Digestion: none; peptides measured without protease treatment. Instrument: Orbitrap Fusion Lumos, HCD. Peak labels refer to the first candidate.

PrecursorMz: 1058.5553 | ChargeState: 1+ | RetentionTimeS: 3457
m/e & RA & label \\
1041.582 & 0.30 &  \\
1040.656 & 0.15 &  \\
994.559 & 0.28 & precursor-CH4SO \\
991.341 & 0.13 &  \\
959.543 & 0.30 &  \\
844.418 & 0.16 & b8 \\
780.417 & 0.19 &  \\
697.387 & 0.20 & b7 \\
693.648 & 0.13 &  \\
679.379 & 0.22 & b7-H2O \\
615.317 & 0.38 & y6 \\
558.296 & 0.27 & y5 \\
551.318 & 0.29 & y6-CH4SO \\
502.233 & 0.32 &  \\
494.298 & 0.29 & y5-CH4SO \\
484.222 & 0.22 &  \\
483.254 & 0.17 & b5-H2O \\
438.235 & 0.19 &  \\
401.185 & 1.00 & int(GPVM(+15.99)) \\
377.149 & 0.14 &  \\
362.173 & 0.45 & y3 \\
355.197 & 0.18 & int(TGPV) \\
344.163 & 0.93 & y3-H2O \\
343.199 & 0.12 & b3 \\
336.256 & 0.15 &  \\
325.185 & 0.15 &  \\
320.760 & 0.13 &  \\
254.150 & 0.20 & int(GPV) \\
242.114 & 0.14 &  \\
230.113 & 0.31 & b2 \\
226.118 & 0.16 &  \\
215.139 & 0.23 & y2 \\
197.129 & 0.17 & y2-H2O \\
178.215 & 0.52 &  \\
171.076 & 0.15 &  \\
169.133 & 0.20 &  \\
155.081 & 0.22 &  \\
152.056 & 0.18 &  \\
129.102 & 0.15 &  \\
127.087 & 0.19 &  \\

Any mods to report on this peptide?
Yes. To report: oxidation on M8.

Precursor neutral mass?
1057.548 Da [(m/z − 1.00728) × 1].

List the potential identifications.
TQLTGPVM(+15.99)PV, probability 99%